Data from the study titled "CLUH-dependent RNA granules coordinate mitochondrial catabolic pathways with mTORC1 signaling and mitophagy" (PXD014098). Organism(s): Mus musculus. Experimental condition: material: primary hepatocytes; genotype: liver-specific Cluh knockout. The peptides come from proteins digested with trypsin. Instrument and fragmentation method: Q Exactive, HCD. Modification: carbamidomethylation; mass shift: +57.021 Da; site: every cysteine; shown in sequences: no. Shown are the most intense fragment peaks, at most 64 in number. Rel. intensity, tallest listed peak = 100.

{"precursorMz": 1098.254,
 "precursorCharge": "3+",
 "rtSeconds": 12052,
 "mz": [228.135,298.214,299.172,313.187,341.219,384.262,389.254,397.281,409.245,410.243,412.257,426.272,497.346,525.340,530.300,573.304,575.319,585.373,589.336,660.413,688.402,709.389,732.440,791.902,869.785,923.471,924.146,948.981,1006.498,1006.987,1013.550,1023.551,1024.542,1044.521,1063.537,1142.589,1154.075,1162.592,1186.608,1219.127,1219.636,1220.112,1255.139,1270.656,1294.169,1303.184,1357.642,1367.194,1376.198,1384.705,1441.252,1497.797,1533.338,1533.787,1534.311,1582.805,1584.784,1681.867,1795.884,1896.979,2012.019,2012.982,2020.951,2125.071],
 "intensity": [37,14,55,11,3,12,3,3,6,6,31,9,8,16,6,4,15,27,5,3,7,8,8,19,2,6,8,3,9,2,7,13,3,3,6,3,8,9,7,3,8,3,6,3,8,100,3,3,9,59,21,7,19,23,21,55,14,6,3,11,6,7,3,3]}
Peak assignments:
389.254: y3 +LTR
585.373: y5 +PV
732.440: y6 +F
1013.550: y9 +GSH
1142.589: y10 +E
1270.656: y11 +Q
1582.805: y14 +PSQ
791.902: y14^2
1681.867: y15 +V
1896.979: y17 +TN
948.981: y17^2
1006.498: y18^2 +D
2125.071: y19 +L
1162.592: y21^2 +QA
1219.127: y22^2 +L
1303.184: y24^2 +PA
1384.705: y25^2 +Y
1441.252: y26^2 +I
1497.797: y27^2 +L
228.135: b2 +VQ
299.172: b3 +A
412.257: b4 +L
525.340: b5 +I
688.402: b6 +Y
1154.075: y21-17^2
1294.169: y24-18^2
1376.198: y25-17^2
384.262: a4
497.346: a5
660.413: a6
298.214: int. ALI
313.187: int. QAL
410.243: int. PALQ
426.272: int. QALI
1219.636: y22^2+i
Ranking:
1. VQALIYPALQALDTNVPSQQEGSHFPVLTR (0.99)
PTMs: none | Matched intensity: 74% | Bond coverage: 18 of 29 | Protein: Arylacetamide deacetylase (Aadac, Q99PG0) | Residues: 213-242 | Precursor neutral mass: 3291.740 Da | Order not shown by the fragments: V1-Q2, P7-A8, Q10-A11, T14-N15, P17-Q19, G22-H24, P26-V27, L28-R30